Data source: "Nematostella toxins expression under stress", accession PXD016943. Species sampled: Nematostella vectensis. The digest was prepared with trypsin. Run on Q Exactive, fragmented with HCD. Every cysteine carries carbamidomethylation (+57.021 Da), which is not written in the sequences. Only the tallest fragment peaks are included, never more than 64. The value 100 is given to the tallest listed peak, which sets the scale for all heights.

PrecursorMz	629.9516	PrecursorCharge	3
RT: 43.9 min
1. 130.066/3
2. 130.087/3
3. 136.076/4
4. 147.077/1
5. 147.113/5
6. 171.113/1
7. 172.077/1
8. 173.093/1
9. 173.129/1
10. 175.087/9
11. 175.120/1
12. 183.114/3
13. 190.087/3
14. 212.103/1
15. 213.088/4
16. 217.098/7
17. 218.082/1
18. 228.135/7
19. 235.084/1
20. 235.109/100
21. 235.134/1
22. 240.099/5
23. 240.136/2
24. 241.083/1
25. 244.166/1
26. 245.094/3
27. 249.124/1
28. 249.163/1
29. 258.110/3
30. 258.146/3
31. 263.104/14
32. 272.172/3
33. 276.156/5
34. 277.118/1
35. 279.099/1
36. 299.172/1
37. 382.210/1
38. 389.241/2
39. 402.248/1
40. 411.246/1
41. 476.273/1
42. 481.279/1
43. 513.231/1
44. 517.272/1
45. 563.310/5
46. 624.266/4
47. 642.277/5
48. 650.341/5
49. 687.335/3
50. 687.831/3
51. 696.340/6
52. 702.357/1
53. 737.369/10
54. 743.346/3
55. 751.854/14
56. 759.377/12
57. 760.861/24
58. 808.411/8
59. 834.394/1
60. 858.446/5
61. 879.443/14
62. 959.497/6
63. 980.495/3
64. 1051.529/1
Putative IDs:
1. DFEQEMQTAASSSSIEK (50%)
2. DFEQEMQTAASSSSLEK (50%)
These differ only by I and L, which have the same mass.
Precursor neutral mass: 1886.833 Da
Fragment assignments, assuming the first: y2-NH3 2+ at 130.066 | y1-NH3 at 130.087 | y1 at 147.113 | int(TA) at 173.093 | a2 at 235.109 | int(EQ-H2O) at 240.099 | b2-H2O at 245.094 | int(FE-CO) at 249.124 | int(EQ) at 258.110 | y2-H2O at 258.146 | b2 at 263.104 | y2 at 276.156 | int(FE) at 277.118 | y3 at 389.241 | y4 at 476.273 | y5 at 563.310 | y6 at 650.341 | y7 at 737.369 | y8 at 808.411 | y9 at 879.443 | y10 at 980.495